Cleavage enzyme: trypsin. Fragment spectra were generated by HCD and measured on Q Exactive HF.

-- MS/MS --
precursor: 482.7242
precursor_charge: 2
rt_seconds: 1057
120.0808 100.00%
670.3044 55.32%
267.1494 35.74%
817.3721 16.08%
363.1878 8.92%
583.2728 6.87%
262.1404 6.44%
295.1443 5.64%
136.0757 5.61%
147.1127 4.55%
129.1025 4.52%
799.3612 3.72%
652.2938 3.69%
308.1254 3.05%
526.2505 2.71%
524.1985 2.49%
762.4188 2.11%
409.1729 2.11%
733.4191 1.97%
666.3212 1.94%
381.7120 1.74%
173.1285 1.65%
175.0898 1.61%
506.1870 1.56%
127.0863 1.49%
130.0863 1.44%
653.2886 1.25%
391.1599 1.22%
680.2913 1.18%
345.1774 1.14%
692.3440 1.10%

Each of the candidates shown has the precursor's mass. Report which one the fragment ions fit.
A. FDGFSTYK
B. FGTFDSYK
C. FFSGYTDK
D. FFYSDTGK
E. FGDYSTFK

FFSGYTDK, labeled C. Matched ions (b and y): 2 for A, 2 for B, 8 for C, 4 for D and 2 for E.

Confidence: very strong
Ion assignments:
147.1127,y1+
262.1404,y2+
363.1878,y3+
526.2505,y4+
583.2728,y5+
670.3044,y6+
817.3721,y7+
295.1443,b2+
129.1025,y1-H2O+
130.0863,y1-NH3+
345.1774,y3-H2O+
652.2938,y6-H2O+
799.3612,y7-H2O+
267.1494,a2+
308.1254,internal-SGY
409.1729,internal-SGYT
120.0808,immonium F
136.0757,immonium Y